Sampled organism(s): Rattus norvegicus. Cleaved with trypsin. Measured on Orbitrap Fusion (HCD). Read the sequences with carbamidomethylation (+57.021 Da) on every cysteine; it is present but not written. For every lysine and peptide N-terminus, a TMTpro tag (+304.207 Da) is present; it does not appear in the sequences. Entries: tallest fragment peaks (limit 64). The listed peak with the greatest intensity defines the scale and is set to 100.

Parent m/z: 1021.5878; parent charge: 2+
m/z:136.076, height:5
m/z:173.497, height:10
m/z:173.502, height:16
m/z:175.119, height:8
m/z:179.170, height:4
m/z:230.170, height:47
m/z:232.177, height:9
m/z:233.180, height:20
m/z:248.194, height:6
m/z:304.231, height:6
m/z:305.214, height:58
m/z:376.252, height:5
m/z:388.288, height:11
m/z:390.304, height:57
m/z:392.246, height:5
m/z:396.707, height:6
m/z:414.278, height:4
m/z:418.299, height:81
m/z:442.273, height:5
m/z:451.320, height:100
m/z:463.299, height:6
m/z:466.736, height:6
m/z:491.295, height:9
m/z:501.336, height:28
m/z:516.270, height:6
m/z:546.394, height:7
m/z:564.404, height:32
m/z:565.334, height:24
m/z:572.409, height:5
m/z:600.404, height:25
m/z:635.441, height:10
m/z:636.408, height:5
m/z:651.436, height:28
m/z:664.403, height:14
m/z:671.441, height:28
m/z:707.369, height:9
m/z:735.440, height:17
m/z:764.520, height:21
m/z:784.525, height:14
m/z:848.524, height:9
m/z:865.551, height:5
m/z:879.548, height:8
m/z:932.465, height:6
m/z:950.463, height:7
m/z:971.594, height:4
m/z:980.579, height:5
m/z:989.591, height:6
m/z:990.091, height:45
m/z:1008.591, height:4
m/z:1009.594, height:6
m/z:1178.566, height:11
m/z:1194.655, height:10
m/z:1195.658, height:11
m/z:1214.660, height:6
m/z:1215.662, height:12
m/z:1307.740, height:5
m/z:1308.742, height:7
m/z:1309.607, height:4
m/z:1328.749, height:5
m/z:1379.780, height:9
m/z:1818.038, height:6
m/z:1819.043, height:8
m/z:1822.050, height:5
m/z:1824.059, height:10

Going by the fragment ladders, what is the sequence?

The precursor sits at m/z 1021.5878 with charge 2+, so the neutral mass is 2041.161 Da.

The y-ion series, read from the C-terminus, with a start of 19.018 (water plus a proton):
y1 451.320: +432.302 = K(+304.21)
y2 564.404: +113.084 = L/I
y3 651.436: +87.032 = S
y4 764.520: +113.084 = L/I
y5 879.548: +115.028 = D
y6 1008.591: +129.043 = E
y? 1194.655: +186.064 = a gap, perhaps W, or A + D, or E + G
y? 1307.740: +113.085 = L/I
Delta mass, final y ion to intact peptide (MH+): 734.43 = an unassigned stretch

b ladder, read from the N-terminal end, beginning with a proton (1.007):
b1 418.299: +417.292 = L/I with the terminal +304.21
b2 565.334: +147.035 = M(+15.99)
b3 664.403: +99.069 = V
b4 735.440: +71.037 = A
b5 848.524: +113.084 = L/I

That gives LM[Oxidation]VAL{186.064}EDLSLK; these steps do not settle the rest. L is written for L/I.

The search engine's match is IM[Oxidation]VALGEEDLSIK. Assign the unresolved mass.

- GE: calculated 186.064, observed 186.064
The whole peptide comes to 2041.163 Da, against 2041.161 measured.

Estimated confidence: confident
Interpreted peaks: y1 +K (451.320), y2 +I (564.404), y3 +S (651.436), y4 +L (764.520), y5 +D (879.548), y6 +E (1008.591), y8 +GE (1194.655), y9 +L (1307.740), b1 +I (418.299), b2 +M[Oxidation] (565.334), b3 +V (664.403), b4 +A (735.440), b5 +L (848.524), y2-H2O (546.394), b2-CH4SO (501.336), b3-CH4SO (600.404), b4-CH4SO (671.441), b5-CH4SO (784.525), b9-CH4SO (1214.660), a1 (390.304), a3 (636.408), parent-CH4SO++ (989.591), tag ion (305.214), y8 isotope (1195.658), y9 isotope (1308.742)